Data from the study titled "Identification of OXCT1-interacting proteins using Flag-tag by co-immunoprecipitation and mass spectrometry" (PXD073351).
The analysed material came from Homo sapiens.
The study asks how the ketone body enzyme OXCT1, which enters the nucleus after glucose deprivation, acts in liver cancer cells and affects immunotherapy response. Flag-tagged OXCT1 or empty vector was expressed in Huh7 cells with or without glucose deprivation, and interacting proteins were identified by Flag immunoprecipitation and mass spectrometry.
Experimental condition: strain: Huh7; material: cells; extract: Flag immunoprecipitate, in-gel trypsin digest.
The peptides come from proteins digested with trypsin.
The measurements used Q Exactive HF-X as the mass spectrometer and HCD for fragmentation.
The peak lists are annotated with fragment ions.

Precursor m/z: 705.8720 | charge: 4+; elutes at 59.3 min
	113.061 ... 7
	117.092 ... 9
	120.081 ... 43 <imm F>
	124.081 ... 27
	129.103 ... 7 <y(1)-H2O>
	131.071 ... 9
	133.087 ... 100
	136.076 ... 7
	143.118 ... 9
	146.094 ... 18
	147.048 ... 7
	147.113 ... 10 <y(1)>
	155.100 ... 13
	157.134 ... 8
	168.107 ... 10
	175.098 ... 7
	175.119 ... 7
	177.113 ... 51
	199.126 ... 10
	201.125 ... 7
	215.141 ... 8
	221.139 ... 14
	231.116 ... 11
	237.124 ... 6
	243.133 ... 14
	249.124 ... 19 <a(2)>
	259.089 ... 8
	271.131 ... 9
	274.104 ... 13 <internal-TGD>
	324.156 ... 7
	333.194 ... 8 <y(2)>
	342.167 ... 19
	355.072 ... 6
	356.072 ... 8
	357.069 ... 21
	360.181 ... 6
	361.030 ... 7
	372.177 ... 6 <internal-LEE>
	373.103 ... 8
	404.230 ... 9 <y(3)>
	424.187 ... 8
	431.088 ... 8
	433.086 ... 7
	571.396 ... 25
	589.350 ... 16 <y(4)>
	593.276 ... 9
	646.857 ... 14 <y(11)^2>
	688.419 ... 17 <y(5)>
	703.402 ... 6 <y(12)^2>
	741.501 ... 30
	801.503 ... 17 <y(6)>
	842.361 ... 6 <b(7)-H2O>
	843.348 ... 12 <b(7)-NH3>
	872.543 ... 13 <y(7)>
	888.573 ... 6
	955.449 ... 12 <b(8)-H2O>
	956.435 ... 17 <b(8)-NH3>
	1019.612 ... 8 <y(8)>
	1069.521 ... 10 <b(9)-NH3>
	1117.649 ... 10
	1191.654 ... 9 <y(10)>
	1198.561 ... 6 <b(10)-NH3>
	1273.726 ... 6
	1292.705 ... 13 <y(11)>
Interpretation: EFNGQHFILEEAITGDFALVK[+57.0215]AWK (confidence 0.40)